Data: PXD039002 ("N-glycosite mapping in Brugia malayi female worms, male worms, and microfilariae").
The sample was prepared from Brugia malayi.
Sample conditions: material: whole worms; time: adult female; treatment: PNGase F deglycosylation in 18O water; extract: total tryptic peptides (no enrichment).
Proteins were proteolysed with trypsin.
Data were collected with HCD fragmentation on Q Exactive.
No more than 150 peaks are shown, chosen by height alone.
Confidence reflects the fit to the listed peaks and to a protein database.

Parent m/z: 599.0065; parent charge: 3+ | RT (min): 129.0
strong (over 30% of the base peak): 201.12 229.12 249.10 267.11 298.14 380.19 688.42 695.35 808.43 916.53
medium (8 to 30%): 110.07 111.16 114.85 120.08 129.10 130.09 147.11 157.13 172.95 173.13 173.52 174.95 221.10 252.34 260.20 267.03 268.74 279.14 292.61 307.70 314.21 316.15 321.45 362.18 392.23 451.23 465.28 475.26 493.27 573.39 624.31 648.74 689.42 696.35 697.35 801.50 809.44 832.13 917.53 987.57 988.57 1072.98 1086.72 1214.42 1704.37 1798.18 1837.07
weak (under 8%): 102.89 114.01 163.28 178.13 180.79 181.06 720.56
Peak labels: 147.11 [y1], 260.20 [y2], 573.39 [y5], 688.42 [y6], 801.50 [y7], 916.53 [y8], 987.57 [y9], 267.11 [b2], 380.19 [b3], 493.27 [b4], 624.31 [b5], 695.35 [b6], 808.43 [b7], 129.10 [y1-H2O], 130.09 [y1-NH3], 249.10 [b2-H2O], 362.18 [b3-H2O], 475.26 [b4-H2O], 465.28 [a4], 173.13 [internal-SL-CO], 201.12 [internal-SL], 229.12 [internal-DL], 298.14 [internal-LDS-H2O], 314.21 [internal-SLL], 316.15 [internal-LDS], 110.07 [immonium H], 689.42 [y6 M+1], 696.35 [b6 M+1], 809.44 [b7 M+1], 917.53 [y8 M+1], 988.57 [y9 M+1]
Candidate: EHLLMALADLDSLLIK (99%)
Molecular formula: C81H139N19O24S
Backbone bonds with an ion: 12 of 15
Measured neutral mass: 1793.998 Da
Stretches of unproven order: E1-H2, S12-L14